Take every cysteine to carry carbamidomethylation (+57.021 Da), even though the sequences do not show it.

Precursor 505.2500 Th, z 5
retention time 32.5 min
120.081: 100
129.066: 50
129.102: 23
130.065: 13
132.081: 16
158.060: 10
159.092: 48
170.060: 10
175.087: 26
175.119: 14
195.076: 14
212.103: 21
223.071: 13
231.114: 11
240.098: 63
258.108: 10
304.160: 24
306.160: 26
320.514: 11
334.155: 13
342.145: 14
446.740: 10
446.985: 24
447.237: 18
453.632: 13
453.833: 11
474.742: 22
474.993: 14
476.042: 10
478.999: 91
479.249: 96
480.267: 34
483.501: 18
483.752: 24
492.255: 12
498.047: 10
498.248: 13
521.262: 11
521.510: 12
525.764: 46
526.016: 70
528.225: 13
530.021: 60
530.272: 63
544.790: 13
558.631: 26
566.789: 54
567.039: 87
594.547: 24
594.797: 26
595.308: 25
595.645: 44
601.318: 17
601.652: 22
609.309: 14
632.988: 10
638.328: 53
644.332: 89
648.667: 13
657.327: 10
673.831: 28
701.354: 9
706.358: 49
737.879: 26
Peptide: EQFWEQAKKEEELRKEEER with an M+1 precursor (50%); EQFWEQ(deam)AKKEEELRKEEER (35%)
The extra dalton could be deamidation or an isotope peak.
Protein match: Drebrin (DBN1, Q16643); Species: Homo sapiens; Observed mass: 2521.214 Da (M+1 peak)
Interpreted peaks (first sequence):
imm. F	120.081
y15^3+	644.332
b2-H2O	240.098
y16^3+	706.358
imm. W	159.092
y7^2+	480.267
y10^2+	673.831
y13^3+	558.631
y11^2+	737.879
y2	304.160
y14^3+ isotope	601.652
y14^3+	601.318
y9^2+	609.309
y1	175.119
y17^5+	453.632
y8^2+	544.790
y11^3+	492.255
y7^3+	320.514
y17^5+ isotope	453.833
b2	258.108

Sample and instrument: Sample origin: Homo sapiens. Peptides were produced with trypsin as the protease. Precursor fragmentation: HCD.